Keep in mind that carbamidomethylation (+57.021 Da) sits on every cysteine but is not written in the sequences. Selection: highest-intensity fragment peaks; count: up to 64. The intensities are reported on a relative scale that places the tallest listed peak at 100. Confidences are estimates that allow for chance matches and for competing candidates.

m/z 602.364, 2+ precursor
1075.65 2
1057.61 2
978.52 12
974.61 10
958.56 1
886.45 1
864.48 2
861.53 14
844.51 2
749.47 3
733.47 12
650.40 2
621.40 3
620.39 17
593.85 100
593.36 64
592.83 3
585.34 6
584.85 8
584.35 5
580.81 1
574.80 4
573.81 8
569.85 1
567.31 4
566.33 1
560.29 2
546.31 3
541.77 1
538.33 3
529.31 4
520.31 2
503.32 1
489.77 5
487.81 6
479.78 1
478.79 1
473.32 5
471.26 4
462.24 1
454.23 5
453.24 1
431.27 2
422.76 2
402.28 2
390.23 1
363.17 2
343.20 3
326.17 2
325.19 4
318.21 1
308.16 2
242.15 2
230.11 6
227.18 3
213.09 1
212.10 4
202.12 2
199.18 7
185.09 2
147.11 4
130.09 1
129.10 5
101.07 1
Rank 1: QTIQIFARVK - high, 99%
Modified residues: none; Formula: C55H94N16O14; Monoisotopic mass: 1202.7135 Da; Cleavages seen: 9 of 9; Residues the ladder does not order: none
Identified fragments:
mz,ion
147.11,y1+
402.28,y3+
473.32,y4+
620.39,y5+
733.47,y6+
861.53,y7+
431.27,y7++
974.61,y8+
487.81,y8++
538.33,y9++
230.11,b2+
343.20,b3+
471.26,b4+
479.78,b8++
1057.61,b9+
529.31,b9++
129.10,y1-H2O+
130.09,y1-NH3+
844.51,y7-NH3+
422.76,y7-NH3++
212.10,b2-H2O+
213.09,b2-NH3+
325.19,b3-H2O+
326.17,b3-NH3+
453.24,b4-H2O+
454.23,b4-NH3+
566.33,b5-H2O+
567.31,b5-NH3+
520.31,b9-H2O++
101.07,a1+
202.12,a2+
593.36,p-H2O++
593.85,p-NH3++
242.15,int(IQ)
Probably mixed in: LINDFVIKDK/2 at m/z 602.85, with b2+ 227.18, y3+ 390.23, y4+ 503.32, y7+ 864.48, y8+ 978.52

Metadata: Conditions of this sample: run type: standard. Peptide fragmentation: HCD. The peptides are synthetic standards.